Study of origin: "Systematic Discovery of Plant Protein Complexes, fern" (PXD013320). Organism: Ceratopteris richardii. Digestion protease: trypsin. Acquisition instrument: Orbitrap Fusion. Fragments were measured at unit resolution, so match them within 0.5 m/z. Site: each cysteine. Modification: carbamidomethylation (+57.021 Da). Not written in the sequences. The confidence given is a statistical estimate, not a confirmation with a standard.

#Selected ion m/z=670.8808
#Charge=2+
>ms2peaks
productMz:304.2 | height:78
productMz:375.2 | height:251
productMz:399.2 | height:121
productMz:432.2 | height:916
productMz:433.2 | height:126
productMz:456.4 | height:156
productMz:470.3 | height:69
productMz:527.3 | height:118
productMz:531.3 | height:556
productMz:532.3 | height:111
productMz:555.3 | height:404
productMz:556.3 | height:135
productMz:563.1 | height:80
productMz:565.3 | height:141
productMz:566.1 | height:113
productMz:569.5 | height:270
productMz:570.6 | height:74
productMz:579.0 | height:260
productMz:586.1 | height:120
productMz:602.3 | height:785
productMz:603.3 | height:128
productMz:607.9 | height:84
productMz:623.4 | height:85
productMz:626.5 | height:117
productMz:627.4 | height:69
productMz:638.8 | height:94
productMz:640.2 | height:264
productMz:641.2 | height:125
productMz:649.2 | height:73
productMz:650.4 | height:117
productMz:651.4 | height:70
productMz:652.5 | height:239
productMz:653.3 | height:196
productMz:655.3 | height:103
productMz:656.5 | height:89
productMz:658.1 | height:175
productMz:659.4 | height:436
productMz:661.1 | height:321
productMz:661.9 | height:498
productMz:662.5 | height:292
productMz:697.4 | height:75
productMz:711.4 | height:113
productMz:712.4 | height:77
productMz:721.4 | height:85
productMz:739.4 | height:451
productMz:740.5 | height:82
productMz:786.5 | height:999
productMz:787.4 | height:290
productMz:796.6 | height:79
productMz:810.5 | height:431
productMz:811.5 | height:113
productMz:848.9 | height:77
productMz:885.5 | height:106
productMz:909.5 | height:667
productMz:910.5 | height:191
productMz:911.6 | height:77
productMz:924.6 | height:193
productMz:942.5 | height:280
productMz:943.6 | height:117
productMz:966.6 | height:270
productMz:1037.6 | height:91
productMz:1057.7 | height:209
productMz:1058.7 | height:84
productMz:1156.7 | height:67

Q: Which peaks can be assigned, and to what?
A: y(2) (304.2); y(3) (375.2); y(4) (432.2); y(5) (531.3); y(6) (602.3); y(8) (786.5); y(9) (885.5); y(10) (942.5); y(11) (1057.7); y(12) (1156.7); y(12) 2+ (579.0); b(4) (399.2); b(5) (456.4); b(6) (555.3); b(8) (739.4); b(9) (810.5); b(10) (909.5); b(11) (966.6); b(12) (1037.6); b(7)-H2O (650.4); b(8)-H2O (721.4); a(6) (527.3); parent-H2O 2+ (661.9); y(4) 13C (433.2); y(5) 13C (532.3); b(6) 13C (556.3); y(6) 13C (603.3); b(8) 13C (740.5); y(8) 13C (787.4); b(9) 13C (811.5); b(10) 13C (910.5); y(10) 13C (943.6); y(11) 13C (1058.7)

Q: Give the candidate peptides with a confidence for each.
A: {"LAVDGVLAAVGAER": "99%"}

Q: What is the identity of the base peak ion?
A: Identity of m/z 786.5: y(8) - the last 8 residues (LAAVGAER), charge 1+.

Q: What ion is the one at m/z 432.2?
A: The peak at m/z 432.2 is y(4): the last 4 residues (GAER), charge 1+.

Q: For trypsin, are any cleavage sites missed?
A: No site was missed.

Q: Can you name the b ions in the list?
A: b4, b5, b6, b8, b9, b10, b11 and b12.